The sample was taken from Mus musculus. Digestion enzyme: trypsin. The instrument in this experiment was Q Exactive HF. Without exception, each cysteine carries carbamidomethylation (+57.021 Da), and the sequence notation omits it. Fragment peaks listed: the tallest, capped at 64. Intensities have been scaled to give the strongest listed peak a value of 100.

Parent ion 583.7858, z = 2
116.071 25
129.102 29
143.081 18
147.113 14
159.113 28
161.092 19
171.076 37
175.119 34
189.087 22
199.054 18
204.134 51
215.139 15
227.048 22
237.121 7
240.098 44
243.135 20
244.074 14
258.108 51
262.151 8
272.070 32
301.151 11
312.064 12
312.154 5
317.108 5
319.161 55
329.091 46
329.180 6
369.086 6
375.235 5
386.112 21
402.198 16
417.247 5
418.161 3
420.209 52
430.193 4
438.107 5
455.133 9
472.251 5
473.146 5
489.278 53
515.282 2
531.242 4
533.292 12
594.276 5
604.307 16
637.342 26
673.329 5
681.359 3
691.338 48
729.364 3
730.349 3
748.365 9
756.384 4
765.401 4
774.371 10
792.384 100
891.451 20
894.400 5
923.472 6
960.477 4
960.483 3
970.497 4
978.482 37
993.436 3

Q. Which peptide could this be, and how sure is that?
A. {"STSVESSNLSR": "very high"}

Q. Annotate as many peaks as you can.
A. {"y1": 175.12, "y2": 262.15, "y3": 375.24, "y4": 489.28, "y7": 792.38, "y8": 891.45, "y9": 978.48, "b2": 189.09, "y4-NH3": 472.25, "y7-H2O": 774.37, "y9-H2O": 960.48, "b2-H2O": 171.08, "b3-H2O": 258.11, "a2": 161.09, "SSNL internal": 402.20}